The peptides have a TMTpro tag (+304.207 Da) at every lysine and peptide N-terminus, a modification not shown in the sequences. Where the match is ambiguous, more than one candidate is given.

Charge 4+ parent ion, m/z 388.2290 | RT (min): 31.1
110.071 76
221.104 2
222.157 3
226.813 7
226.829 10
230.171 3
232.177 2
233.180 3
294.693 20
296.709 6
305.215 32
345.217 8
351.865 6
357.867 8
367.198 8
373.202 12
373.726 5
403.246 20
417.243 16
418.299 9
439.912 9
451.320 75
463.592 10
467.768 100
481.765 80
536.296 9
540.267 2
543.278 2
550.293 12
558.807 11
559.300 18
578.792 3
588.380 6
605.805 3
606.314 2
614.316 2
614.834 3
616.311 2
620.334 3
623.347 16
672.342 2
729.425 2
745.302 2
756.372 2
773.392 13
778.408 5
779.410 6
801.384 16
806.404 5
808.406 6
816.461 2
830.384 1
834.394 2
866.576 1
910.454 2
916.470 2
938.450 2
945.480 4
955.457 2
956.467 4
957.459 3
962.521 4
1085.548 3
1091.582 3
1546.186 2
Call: LRDGSEHK 0.99
PTMs: only the fixed ones; Molecular formula: C54[13C]14H114N16[15N]4O20; Error: -0.0 ppm; Share of listed intensity explained: 49%; Taxon: Bdellovibrio bacteriovorus; Stretches of unproven order: R2-D3
What each peak is: 451.320 [y1], 588.380 [y2], 294.693 [y2²⁺], 418.299 [b1], 345.217 [b3²⁺], 373.726 [b4²⁺], 417.243 [b5²⁺], 962.521 [b6], 481.765 [b6²⁺], 550.293 [b7²⁺], 367.198 [b7³⁺], 729.425 [b4-NH3], 816.461 [b5-NH3], 110.071 [immonium H], 305.215 [whole tag]

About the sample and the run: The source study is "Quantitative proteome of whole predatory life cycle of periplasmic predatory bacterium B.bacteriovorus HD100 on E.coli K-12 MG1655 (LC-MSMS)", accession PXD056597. Organism: Bdellovibrio bacteriovorus HD100. The sample: strain: HD100 and K-12 MG1655; material: cell pellet; genotype: wild type; medium: Ca/HEPES buffer. The protein sample was treated with trypsin for digestion. Instrument for these spectra: Orbitrap Fusion Lumos.